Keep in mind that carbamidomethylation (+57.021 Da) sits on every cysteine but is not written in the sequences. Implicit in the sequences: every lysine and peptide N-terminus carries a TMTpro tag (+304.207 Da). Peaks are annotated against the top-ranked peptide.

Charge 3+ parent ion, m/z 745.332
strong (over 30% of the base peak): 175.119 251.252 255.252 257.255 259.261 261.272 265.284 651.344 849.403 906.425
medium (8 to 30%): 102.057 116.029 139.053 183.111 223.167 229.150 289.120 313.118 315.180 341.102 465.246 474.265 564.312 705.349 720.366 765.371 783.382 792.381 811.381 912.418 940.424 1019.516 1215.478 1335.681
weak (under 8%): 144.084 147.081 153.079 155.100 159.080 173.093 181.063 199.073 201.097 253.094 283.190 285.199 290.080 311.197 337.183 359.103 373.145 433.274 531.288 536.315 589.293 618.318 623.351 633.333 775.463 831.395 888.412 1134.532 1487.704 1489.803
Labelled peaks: 175.119 -> y1, 474.265 -> y4, 531.288 -> y5, 618.318 -> y6, 705.349 -> y7, 792.381 -> y8, 849.403 -> y9, 906.425 -> y10, 1019.516 -> y11, 1134.532 -> y12, 465.246 -> b1, 564.312 -> b2, 651.344 -> b3, 811.381 -> b4, 940.424 -> b5, 1215.478 -> b7, 831.395 -> y9-H2O, 888.412 -> y10-H2O, 633.333 -> b3-H2O, 536.315 -> a2, 623.351 -> a3, 783.382 -> a4, 912.418 -> a5
Peptide: CVSCECDLGGSSSGAEVR
Conf.: secure
Lower-ranked matches: none close
PTMs: only the fixed ones
Formula: C80[13C]7H145N25[15N]2O35S3
Share of listed intensity explained: 42%
Backbone bonds with an ion: 15 of 17
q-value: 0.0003

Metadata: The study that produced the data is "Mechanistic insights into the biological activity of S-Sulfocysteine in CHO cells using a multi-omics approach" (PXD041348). organism=Cricetulus griseus. Conditions of this sample: run type: fraction series; strain: CHO-K1 GS; material: cells; extract: tryptic peptides, high pH reversed-phase fraction; fraction: fraction 1. Enzyme: trypsin. The instrument in this experiment was timsTOF Pro.